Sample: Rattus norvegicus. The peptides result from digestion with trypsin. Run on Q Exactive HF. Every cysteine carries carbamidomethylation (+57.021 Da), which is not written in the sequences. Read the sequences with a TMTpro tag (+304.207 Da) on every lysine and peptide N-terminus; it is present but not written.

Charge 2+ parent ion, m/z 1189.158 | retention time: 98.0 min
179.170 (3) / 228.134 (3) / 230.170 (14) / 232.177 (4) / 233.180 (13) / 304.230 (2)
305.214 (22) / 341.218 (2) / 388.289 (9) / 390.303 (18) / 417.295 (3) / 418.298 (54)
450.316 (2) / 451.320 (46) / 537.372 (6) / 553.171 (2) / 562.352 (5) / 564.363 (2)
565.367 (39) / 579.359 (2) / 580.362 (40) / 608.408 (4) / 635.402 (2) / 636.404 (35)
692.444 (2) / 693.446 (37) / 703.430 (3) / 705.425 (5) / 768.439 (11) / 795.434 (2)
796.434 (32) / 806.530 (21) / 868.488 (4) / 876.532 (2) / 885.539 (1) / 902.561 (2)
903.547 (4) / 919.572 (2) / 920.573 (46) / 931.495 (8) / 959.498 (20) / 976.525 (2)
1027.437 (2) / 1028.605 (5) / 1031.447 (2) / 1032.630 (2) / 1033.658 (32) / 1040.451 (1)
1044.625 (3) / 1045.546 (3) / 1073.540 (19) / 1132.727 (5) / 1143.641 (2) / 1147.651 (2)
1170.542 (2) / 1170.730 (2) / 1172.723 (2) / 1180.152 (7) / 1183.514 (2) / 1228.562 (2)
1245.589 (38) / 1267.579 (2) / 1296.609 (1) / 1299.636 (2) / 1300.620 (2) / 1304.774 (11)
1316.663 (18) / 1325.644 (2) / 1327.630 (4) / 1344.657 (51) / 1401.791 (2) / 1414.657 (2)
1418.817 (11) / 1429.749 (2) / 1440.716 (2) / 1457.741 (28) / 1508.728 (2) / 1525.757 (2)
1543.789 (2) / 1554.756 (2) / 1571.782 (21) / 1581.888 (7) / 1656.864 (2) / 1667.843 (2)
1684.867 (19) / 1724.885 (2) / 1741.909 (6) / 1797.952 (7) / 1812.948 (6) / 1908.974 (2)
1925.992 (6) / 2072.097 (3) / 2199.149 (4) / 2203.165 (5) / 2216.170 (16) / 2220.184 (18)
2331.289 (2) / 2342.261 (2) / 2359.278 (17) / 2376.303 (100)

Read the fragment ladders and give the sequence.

The precursor at m/z 1189.158 with charge 2+ has a neutral mass of 2376.301 Da.

y series (read from the C-terminus; start 19.018, water plus a proton):
y1 451.320: +432.302 = K(+304.21)
y2 580.362: +129.042 = E
y3 693.446: +113.084 = L/I
y4 806.530: +113.084 = L/I
y5 920.573: +114.043 = N
y6 1033.658: +113.085 = L/I
y7 1132.727: +99.069 = V
y9 1304.774: +172.047 = a gap that may be D + G (this step gives no order)
y10 1418.817: +114.043 = N
y11 1581.888: +163.071 = Y
y12 1741.909: +160.021 = C(+57.02)
y13 1812.948: +71.039 = A
From the end of the y ladder to the whole peptide (MH+): 564.36 = a gap that may be F + L/I, after taking off the terminal +304.21 (this step gives no order)

b ions in order from the N-terminus, measured from a proton (1.007):
b1 418.298: +417.291 = L/I with the terminal +304.21
b2 565.367: +147.069 = F
b3 636.404: +71.037 = A
b4 796.434: +160.030 = C(+57.02)
b5 959.498: +163.064 = Y
b6 1073.540: +114.042 = N
b8 1245.589: +172.049 = a gap that may be D + G (this step gives no order)
b9 1344.657: +99.068 = V
b10 1457.741: +113.084 = L/I
b11 1571.782: +114.041 = N
b12 1684.867: +113.085 = L/I
b13 1797.952: +113.085 = L/I
MH+ minus water minus the last b ion: 561.35 = a gap that may be E + K(+304.21) (this step gives no order)

From these steps alone: LFACYN[gap 172.049]VLNLLEK. Mass does not tell L from I, so L stands for either.

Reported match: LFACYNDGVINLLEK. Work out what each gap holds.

172.049 Da is DG, whose residues add up to 172.048.
Peptide mass: 2376.301 Da (calculated).

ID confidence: 0.99
Explained peaks:
- int IN, 228.134
- intact tag, 305.214
- int INL, 341.218
- a1, 390.303
- b1, 418.298
- y1, 451.320
- a2, 537.372
- int CYND, 553.171
- y2-H2O, 562.352
- b2, 565.367
- y2, 580.362
- a3, 608.408
- b3, 636.404
- y3, 693.446
- a4, 768.439
- b4, 796.434
- y4, 806.530
- y5-H2O, 902.561
- y5-NH3, 903.547
- y5, 920.573
- b5, 959.498
- y6, 1033.658
- a6, 1045.546
- b6, 1073.540
- y7, 1132.727
- y8-NH3, 1172.723
- prec-H2O++, 1180.152
- b8-NH3, 1228.562
- b8, 1245.589
- y9, 1304.774
- a9, 1316.663
- b9-NH3, 1327.630
- b9, 1344.657
- y10-NH3, 1401.791
- y10, 1418.817
- a10, 1429.749
- b10-NH3, 1440.716
- b10, 1457.741
- a11, 1543.789
- b11-NH3, 1554.756
- b11, 1571.782
- y11, 1581.888
- a12, 1656.864
- b12-NH3, 1667.843
- b12, 1684.867
- y12-NH3, 1724.885
- y12, 1741.909
- b13, 1797.952
- y13, 1812.948
- b14-H2O, 1908.974